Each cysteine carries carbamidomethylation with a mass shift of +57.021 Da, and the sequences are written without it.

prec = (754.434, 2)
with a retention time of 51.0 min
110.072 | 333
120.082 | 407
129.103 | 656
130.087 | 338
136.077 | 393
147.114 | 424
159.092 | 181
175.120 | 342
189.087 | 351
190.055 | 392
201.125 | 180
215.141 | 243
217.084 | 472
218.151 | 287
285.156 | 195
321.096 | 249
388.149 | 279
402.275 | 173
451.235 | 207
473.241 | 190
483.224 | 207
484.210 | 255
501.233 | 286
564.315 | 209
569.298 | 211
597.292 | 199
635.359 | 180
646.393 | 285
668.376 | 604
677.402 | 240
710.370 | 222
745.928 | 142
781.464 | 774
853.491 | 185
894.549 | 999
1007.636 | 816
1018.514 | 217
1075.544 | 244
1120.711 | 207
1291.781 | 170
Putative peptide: SEGNLLLLHEALAK (firm)
PTMs: none | Elemental formula: C67H114N18O21 | Calculated monoisotopic mass: 1506.8406 Da | Matched intensity: 70% | Protein: PCI domain-containing protein 2 (PCID2, Q5JVF3) | Residues: 287-300 | Taxon: Homo sapiens | Neutral mass: 1506.853 Da | Residues the ladder does not order: S1-E2, G3-N4, H9-E10, A11-L12
Ions assigned:
mz,ion
110.072,imm(H)
129.103,y1-H2O
130.087,y1-NH3
147.114,y1
189.087,a2
201.125,y2-NH3
217.084,b2
218.151,y2
285.156,int. GNL
388.149,b4
402.275,y4
451.235,int. LHEA
473.241,a5
483.224,b5-H2O
484.210,b5-NH3
501.233,b5
597.292,b6-NH3
646.393,y12^2
668.376,y6
710.370,b7-NH3
781.464,y7
894.549,y8
1007.636,y9
1120.711,y10
1291.781,y12

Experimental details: Sample species: Homo sapiens. Peptides were fragmented with HCD.